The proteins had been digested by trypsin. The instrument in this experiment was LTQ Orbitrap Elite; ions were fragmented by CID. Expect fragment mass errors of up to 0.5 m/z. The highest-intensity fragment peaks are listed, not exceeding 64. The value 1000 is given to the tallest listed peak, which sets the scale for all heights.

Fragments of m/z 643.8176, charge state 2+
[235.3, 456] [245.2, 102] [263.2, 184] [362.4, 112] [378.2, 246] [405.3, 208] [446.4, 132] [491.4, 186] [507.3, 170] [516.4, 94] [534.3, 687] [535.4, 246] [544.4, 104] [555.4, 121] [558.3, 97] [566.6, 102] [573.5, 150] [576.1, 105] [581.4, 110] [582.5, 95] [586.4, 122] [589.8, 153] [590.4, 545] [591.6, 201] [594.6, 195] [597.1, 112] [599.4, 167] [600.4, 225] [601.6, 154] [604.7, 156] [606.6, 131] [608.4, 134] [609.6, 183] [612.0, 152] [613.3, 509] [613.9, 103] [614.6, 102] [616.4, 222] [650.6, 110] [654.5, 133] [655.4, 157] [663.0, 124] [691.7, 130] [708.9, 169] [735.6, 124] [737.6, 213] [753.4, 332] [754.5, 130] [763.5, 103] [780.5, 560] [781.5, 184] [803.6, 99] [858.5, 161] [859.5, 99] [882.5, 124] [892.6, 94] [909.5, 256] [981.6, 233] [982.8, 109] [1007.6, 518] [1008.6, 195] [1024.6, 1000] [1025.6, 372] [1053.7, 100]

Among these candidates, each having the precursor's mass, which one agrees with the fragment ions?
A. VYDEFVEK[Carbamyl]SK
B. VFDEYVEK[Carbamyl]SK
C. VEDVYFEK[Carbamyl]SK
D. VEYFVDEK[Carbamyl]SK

VYDEFVEK[Carbamyl]SK, candidate A. Ion matches (b and y): 13 for A, 9 for B, 7 for C and 6 for D.

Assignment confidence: very likely
Fragment matches: y8 at 1024.6, y4 at 534.3, y6 at 780.5, a2 at 235.3, y8 isotope at 1025.6, b6 at 753.4, y7 at 909.5, b3 at 378.2, y4 isotope at 535.4, y5-NH3 at 616.4, y3 at 405.3, y6 isotope at 781.5, b2 at 263.2, b4 at 507.3, b5 at 654.5, b6 isotope at 754.5, b7 at 882.5, y6-NH3 at 763.5, b2-H2O at 245.2